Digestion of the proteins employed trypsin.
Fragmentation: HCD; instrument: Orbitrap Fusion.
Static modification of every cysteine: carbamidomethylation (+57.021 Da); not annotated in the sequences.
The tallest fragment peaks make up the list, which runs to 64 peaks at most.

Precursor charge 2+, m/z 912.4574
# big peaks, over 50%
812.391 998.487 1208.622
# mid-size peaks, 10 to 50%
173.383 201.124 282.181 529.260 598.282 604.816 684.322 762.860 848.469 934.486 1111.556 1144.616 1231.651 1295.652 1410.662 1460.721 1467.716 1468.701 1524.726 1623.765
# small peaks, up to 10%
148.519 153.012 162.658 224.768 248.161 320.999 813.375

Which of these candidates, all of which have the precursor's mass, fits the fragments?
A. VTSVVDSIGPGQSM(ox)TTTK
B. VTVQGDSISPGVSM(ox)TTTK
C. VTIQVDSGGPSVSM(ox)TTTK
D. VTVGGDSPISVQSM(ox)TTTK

D; VTVGGDSPISVQSM(ox)TTTK. b and y ions that find a matching peak: 5 for A, 7 for B, 5 for C and 15 for D.

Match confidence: 99%
Marked peaks: 1208.622 [y11], 812.391 [y7], 998.487 [y9], 1524.726 [y15], 1295.652 [y12], 1144.616 [y11-CH4SO], 934.486 [y9-CH4SO], 598.282 [b7-H2O], 684.322 [y6], 201.124 [b2], 1460.721 [y15-CH4SO], 1111.556 [y10], 762.860 [y15^2+], 1467.716 [y14], 282.181 [b3-H2O], 1623.765 [y16], 1410.662 [y13], 604.816 [y11^2+], 1231.651 [y12-CH4SO], 529.260 [b6], 248.161 [y2]